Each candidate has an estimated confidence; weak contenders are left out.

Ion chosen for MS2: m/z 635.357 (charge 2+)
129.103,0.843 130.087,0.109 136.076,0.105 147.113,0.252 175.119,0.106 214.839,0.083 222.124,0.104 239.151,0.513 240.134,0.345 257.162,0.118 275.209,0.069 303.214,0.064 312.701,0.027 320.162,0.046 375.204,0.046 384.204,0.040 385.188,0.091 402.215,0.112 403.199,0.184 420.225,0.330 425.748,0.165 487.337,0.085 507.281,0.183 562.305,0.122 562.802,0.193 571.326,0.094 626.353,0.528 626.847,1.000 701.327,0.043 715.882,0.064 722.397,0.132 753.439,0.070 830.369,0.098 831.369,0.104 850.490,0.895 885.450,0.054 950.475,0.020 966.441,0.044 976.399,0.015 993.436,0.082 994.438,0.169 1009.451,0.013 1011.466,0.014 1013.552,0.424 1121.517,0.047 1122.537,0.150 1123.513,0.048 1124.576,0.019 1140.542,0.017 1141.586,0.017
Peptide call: QKYPEHAIRK - 99%
PTMs: none
Molecular formula: C57H92N18O15
Theoretical neutral mass: 1268.6990 Da
Share of listed intensity explained: 78%
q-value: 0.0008
Source protein: DNA replication licensing factor MCM5 (Mcm5, P49718)
Residues: 701-710
Taxon: Mus musculus
Neutral mass: 1268.699 Da
Order not fixed by the main ion series: A7-I8
Peak annotations:
129.103,0.843 [y1-H2O] 130.087,0.109 [y1-NH3] 136.076,0.105 [imm(Y)] 147.113,0.252 [y1] 175.119,0.106 [unknown] 214.839,0.083 [unknown] 222.124,0.104 [unknown] 239.151,0.513 [b2-H2O] 240.134,0.345 [b2-NH3] 257.162,0.118 [b2] 275.209,0.069 [unknown] 303.214,0.064 [y2] 312.701,0.027 [y5 2+] 320.162,0.046 [unknown] 375.204,0.046 [unknown] 384.204,0.040 [unknown] 385.188,0.091 [unknown] 402.215,0.112 [b3-H2O] 403.199,0.184 [b3-NH3] 420.225,0.330 [b3] 425.748,0.165 [y7 2+] 487.337,0.085 [y4] 507.281,0.183 [y8 2+] 562.305,0.122 [b9 2+] 562.802,0.193 [unknown] 571.326,0.094 [y9 2+] 626.353,0.528 [prec-H2O 2+] 626.847,1.000 [prec-NH3 2+] 701.327,0.043 [unknown] 715.882,0.064 [unknown] 722.397,0.132 [unknown] 753.439,0.070 [y6] 830.369,0.098 [unknown] 831.369,0.104 [unknown] 850.490,0.895 [y7] 885.450,0.054 [unknown] 950.475,0.020 [b8-NH3] 966.441,0.044 [unknown] 976.399,0.015 [unknown] 993.436,0.082 [unknown] 994.438,0.169 [unknown] 1009.451,0.013 [unknown] 1011.466,0.014 [unknown] 1013.552,0.424 [y8] 1121.517,0.047 [unknown] 1122.537,0.150 [unknown] 1123.513,0.048 [unknown] 1124.576,0.019 [unknown] 1140.542,0.017 [unknown] 1141.586,0.017 [unknown]

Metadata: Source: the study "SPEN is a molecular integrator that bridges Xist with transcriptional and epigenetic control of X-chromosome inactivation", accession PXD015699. Sample organism: Mus musculus. For digestion, trypsin was used. Spectra were recorded on Q Exactive HF-X using HCD fragmentation.